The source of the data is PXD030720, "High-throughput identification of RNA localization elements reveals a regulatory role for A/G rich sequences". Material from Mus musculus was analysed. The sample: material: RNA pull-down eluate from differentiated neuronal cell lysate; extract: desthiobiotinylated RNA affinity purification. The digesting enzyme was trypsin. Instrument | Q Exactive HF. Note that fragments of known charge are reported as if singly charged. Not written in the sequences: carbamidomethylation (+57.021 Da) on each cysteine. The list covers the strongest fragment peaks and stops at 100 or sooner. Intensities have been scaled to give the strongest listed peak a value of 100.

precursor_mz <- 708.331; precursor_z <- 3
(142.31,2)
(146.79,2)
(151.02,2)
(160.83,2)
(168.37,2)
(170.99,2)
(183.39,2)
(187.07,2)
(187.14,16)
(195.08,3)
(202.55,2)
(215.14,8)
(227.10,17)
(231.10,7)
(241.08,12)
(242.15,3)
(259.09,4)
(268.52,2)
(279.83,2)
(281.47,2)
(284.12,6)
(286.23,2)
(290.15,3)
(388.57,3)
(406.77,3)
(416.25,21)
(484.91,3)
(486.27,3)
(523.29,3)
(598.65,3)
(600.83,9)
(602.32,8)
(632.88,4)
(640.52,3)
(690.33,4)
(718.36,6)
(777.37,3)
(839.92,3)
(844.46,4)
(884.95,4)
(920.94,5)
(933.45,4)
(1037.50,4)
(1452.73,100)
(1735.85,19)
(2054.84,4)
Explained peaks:
  416.25 y4
  602.32 y6 +GE
  1452.73 y14
  839.92 y16++ +PE
  1735.85 y17 +G
  259.09 b2 +EE
  718.36 y14-NH3++
  241.08 b2-H2O
  231.10 a2
  187.07 int EG
  227.10 int PE
  284.12 int EGP
  523.29 int PPKAE
Candidate sequences:
- EEEGPEPPKAEAQEGEPTAK (prob. 90%)
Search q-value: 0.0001
From protein: Peptidyl-prolyl cis-trans isomerase E (Ppie, Q9QZH3)
Position in protein: 115-134
Protein's organism: Mus musculus
Measured neutral mass: 2121.971 Da
Order not shown by the fragments: P5-E6, P7-E14, G15-E16, P17-K20